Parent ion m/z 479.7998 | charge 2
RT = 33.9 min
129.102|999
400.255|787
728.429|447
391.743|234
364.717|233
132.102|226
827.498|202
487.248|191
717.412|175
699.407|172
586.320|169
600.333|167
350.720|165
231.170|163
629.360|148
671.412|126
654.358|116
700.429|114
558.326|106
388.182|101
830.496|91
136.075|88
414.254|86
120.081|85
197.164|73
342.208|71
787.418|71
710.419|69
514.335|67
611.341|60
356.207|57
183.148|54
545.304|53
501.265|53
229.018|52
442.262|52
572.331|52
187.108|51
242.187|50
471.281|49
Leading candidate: KLGSKDVVI
How sure: 99%
Molecular formula: C43H79N11O13
Bonds covered: 6 of 8
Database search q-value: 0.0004
Organism: Homo sapiens
Residues whose order the peaks leave open: G3-K5
Fragment matches: {"y1": 132.102, "y2": 231.170, "b2": 242.187, "b7-NH3 2+": 356.207, "b7 2+": 364.717, "GSKD internal": 388.182, "b8 2+": 414.254, "KDVV internal": 442.262, "precursor-NH3 2+": 471.281, "b5": 514.335, "b6": 629.360, "y7-H2O": 699.407, "a7": 700.429, "b7-H2O": 710.419, "y7": 717.412, "b7": 728.429, "b8": 827.498, "y8": 830.496}

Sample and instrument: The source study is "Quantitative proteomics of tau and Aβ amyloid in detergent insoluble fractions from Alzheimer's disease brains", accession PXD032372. Sampled organism(s): Homo sapiens. Sample conditions: material: frontal cortex; clinical group: Alzheimer's disease. Cleaved with Lys-N. Acquisition details: instrument Orbitrap Eclipse, fragmentation HCD.